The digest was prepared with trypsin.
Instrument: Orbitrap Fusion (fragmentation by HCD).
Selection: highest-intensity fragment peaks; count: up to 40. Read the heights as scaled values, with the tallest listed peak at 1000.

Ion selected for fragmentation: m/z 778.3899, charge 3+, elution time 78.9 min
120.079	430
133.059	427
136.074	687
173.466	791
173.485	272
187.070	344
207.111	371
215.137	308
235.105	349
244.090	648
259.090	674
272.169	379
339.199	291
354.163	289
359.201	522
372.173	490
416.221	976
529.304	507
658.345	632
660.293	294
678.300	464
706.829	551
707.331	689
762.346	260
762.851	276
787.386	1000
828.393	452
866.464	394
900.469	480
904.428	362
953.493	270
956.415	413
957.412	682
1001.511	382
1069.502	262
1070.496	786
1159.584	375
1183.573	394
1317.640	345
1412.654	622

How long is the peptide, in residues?
Peptide length = 23 residues.

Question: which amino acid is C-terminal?
R (arginine).

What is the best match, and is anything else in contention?
* YASGLGEPLQGTGTTLEELGSPR (0.99)

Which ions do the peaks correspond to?
272.169 y2, 359.201 y3, 416.221 y4, 529.304 y5, 658.345 y6, 787.386 y7, 900.469 y8, 1001.511 y9, 1159.584 y11, 1317.640 y13, 235.105 b2, 678.300 b7, 660.293 b7-H2O, 207.111 a2, 187.070 internal GE, 215.137 internal TL, 259.090 internal EE, 339.199 internal PLQ, 354.163 internal LEE-H2O, 372.173 internal LEE, 136.074 immonium Y

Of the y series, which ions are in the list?
y2, y3, y4, y5, y6, y7, y8, y9, y11 and y13.

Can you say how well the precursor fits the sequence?
Error -2.9 ppm vs. calculated m/z 778.3922.